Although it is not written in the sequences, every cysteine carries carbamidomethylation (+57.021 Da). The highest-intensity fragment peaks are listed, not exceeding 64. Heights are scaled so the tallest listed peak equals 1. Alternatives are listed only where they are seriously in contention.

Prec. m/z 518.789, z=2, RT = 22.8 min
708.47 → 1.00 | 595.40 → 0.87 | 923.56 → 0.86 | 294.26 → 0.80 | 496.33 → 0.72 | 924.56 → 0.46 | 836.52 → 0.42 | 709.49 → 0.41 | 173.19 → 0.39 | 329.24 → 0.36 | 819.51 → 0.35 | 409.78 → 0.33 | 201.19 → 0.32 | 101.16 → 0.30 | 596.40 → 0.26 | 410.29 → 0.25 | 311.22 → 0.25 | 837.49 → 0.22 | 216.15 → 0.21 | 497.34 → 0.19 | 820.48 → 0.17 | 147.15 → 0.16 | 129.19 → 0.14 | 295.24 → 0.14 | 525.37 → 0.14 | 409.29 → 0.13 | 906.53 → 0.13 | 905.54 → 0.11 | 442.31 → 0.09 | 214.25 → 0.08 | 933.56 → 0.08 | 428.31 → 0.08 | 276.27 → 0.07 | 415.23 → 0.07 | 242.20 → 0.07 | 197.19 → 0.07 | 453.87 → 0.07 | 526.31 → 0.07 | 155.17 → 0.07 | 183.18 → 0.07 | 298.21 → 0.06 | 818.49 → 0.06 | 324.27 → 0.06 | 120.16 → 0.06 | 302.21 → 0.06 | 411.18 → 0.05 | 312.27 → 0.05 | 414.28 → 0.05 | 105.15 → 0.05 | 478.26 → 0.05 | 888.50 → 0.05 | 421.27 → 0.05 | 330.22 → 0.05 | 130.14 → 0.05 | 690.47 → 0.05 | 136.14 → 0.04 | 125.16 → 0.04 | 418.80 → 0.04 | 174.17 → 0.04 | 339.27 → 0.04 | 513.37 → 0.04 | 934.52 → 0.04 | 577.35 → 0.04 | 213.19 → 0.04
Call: LSQLVSDFK (prob. 0.99)
Mods: none
Molecular formula: C47H77N11O15
Explained intensity: 77%
Cleavages seen: 8 of 8
Source protein: 4-hydroxybutyrate--CoA ligase [ADP-forming] (Nmar_0206, A9A1Y1)
Protein positions: 662-670
Species: Nitrosopumilus maritimus
Measured neutral mass: 1035.563 Da
Order not shown by the fragments: none
Interpreted peaks:
708.47 → 1.00 y6+ | 595.40 → 0.87 y5+ | 923.56 → 0.86 y8+ | 294.26 → 0.80 y2+ | 496.33 → 0.72 y4+ | 924.56 → 0.46 y8+ M+1 | 836.52 → 0.42 y7+ | 709.49 → 0.41 y6+ M+1 | 173.19 → 0.39 a2+ | 329.24 → 0.36 b3+ | 819.51 → 0.35 y7-NH3+ | 409.78 → 0.33 ? | 201.19 → 0.32 b2+ | 101.16 → 0.30 ? | 596.40 → 0.26 y5+ M+1 | 410.29 → 0.25 ? | 311.22 → 0.25 b3-H2O+ | 837.49 → 0.22 y7+ M+1 | 216.15 → 0.21 ? | 497.34 → 0.19 y4+ M+1 | 820.48 → 0.17 y7-NH3+ M+1 | 147.15 → 0.16 y1+ | 129.19 → 0.14 y1-H2O+ | 295.24 → 0.14 ? | 525.37 → 0.14 ? | 409.29 → 0.13 y3+ | 906.53 → 0.13 y8-NH3+ | 905.54 → 0.11 y8-H2O+ | 442.31 → 0.09 b4+ | 214.25 → 0.08 ? | 933.56 → 0.08 ? | 428.31 → 0.08 ? | 276.27 → 0.07 y2-H2O+ | 415.23 → 0.07 ? | 242.20 → 0.07 ? | 197.19 → 0.07 ? | 453.87 → 0.07 ? | 526.31 → 0.07 ? | 155.17 → 0.07 ? | 183.18 → 0.07 b2-H2O+ | 298.21 → 0.06 y5++ | 818.49 → 0.06 y7-H2O+ | 324.27 → 0.06 ? | 120.16 → 0.06 Imm-F | 302.21 → 0.06 ? | 411.18 → 0.05 ? | 312.27 → 0.05 ? | 414.28 → 0.05 ? | 105.15 → 0.05 ? | 478.26 → 0.05 y4-H2O+ | 888.50 → 0.05 ? | 421.27 → 0.05 ? | 330.22 → 0.05 ? | 130.14 → 0.05 ? | 690.47 → 0.05 y6-H2O+ | 136.14 → 0.04 ? | 125.16 → 0.04 ? | 418.80 → 0.04 y7++ | 174.17 → 0.04 ? | 339.27 → 0.04 ? | 513.37 → 0.04 a5+ | 934.52 → 0.04 ? | 577.35 → 0.04 y5-H2O+ | 213.19 → 0.04 ?

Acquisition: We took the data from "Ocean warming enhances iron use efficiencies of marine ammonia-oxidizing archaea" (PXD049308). Sample species: Nitrosopumilus maritimus SCM1. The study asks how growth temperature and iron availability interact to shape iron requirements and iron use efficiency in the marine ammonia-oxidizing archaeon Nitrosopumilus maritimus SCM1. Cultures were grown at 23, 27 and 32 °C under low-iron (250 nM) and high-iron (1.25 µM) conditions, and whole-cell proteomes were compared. Recorded for this sample: strain: SCM1; material: whole cells; medium: trace metal clean medium with 1 mM ammonia. The protease here was trypsin. Recorded on Orbitrap Fusion. Low-resolution MS/MS; allow 0.5 m/z on fragment masses.